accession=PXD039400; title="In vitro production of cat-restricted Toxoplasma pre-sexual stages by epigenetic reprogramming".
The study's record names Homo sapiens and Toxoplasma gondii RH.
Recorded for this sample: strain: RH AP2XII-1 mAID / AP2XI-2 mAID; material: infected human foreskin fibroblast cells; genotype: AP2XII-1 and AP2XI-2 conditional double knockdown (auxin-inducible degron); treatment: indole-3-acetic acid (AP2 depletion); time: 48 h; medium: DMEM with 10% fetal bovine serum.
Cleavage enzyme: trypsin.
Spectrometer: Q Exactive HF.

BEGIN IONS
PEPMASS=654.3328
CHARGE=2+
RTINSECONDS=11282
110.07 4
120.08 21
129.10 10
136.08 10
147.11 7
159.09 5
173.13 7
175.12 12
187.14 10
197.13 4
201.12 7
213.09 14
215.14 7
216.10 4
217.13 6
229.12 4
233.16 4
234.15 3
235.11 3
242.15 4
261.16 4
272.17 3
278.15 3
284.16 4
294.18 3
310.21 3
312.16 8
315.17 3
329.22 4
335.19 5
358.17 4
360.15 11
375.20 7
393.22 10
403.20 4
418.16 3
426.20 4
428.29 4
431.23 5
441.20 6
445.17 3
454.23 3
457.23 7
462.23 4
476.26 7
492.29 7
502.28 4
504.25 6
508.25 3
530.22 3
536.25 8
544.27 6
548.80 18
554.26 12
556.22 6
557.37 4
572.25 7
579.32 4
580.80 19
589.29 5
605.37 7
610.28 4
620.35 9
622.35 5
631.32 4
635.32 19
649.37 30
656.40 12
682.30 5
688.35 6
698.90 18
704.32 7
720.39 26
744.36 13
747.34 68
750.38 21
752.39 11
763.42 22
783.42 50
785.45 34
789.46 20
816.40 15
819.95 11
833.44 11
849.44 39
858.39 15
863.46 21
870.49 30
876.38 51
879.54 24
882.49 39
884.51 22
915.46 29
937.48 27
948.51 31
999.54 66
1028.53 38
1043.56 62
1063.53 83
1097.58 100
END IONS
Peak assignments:
* 120.08 = Imm-F
* 129.10 = y(1)-H2O
* 147.11 = y(1)
* 217.13 = a(2)
* 312.16 = internal PDV
* 329.22 = y(3)-CH4SO
* 360.15 = b(3)
* 393.22 = y(3)
* 428.29 = y(4)-CH4SO
* 457.23 = internal VEDL
* 492.29 = y(4)
* 548.80 = y(10)-CH4SO^2+
* 556.22 = internal PDVED
* 580.80 = y(10)^2+
* 605.37 = y(5)
* 656.40 = y(6)-CH4SO
* 720.39 = y(6)
* 849.44 = y(7)
* 884.51 = y(8)-CH4SO
* 915.46 = b(8)
* 948.51 = y(8)
* 999.54 = y(9)-CH4SO
* 1063.53 = y(9)
Leading candidate: FPDVEDLVM[Oxidation]VK, 99%
Mods: oxidation on M9
Theoretical neutral mass: 1306.6479 Da
Error: +2.4 ppm
Cleavages seen: 9 of 10
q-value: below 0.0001
From protein: Eukaryotic translation initiation factor 2 subunit 1 (BN1205_097260, B9PII8)
Taxon: Toxoplasma gondii